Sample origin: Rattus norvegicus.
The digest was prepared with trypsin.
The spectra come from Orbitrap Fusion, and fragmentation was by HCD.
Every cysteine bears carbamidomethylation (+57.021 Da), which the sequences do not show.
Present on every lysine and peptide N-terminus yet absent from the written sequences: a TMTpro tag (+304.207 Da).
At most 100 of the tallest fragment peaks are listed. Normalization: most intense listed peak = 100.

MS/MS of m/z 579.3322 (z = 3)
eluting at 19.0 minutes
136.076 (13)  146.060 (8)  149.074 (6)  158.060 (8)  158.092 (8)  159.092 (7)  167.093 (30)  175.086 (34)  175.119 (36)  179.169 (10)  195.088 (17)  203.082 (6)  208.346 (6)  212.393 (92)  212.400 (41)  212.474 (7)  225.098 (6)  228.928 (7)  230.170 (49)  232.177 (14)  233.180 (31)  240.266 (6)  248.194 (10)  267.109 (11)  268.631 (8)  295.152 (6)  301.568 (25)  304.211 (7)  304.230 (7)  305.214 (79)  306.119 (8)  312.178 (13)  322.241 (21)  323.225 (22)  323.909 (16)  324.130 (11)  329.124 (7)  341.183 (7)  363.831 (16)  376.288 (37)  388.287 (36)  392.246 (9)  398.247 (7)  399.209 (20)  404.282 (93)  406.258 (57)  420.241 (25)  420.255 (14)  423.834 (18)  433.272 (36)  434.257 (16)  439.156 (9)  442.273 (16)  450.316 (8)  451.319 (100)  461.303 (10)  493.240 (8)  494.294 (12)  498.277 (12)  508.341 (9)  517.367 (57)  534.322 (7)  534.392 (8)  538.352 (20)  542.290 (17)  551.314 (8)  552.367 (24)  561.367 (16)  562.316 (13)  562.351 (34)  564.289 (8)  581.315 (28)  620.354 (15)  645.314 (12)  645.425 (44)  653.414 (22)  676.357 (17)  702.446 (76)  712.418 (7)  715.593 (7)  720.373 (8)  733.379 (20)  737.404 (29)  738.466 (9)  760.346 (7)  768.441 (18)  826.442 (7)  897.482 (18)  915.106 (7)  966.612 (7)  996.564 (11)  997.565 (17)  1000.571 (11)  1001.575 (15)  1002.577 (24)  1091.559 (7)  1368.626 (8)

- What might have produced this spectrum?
  VLQGHEDTTK (0.99)

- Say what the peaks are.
  451.319 y1 | 552.367 y2 | 653.414 y3 | 768.441 y4 | 897.482 y5 | 1091.559 y7 | 404.282 b1 | 517.367 b2 | 645.425 b3 | 702.446 b4 | 420.255 b5 2+ | 542.290 b7 2+ | 376.288 a1 | 306.119 int GHE-H2O | 324.130 int GHE | 439.156 int GHED | 305.214 whole tag

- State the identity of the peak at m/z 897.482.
  Peak m/z 897.482 -> y5: the last 5 residues (EDTTK), charge 1+.